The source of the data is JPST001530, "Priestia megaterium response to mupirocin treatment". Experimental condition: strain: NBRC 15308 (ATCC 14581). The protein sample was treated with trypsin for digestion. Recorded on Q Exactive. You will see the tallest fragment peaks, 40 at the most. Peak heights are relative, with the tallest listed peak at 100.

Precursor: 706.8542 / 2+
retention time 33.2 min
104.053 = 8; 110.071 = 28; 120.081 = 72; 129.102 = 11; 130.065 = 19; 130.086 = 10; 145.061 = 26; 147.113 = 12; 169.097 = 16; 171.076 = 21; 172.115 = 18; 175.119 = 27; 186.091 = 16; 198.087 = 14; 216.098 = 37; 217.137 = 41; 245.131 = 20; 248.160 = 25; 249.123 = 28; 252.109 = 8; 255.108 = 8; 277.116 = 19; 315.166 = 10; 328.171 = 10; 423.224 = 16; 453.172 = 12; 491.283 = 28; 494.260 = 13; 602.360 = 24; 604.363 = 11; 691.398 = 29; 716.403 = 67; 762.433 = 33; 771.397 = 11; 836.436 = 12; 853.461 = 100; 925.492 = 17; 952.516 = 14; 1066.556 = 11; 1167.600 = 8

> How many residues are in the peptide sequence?
The peptide is 15 residues long.

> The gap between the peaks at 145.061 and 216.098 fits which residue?
A gap of 71.037 fits alanine (A), residue mass 71.037.

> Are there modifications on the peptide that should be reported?
Nope.

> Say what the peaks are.
mz,ion
147.113,y1
248.160,y2
491.283,y5
604.363,y6
691.398,y7
762.433,y8
925.492,y9
145.061,b2
216.098,b3
129.102,y1-H2O
130.086,y1-NH3
198.087,b3-H2O
255.108,b4-H2O

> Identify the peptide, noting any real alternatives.
SGAGTNYASIGSVTK, 0.99

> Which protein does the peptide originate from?
L,D-transpeptidase catalytic domain protein (BG04_2473, A0A0B6A6Z4), residues 120 to 134.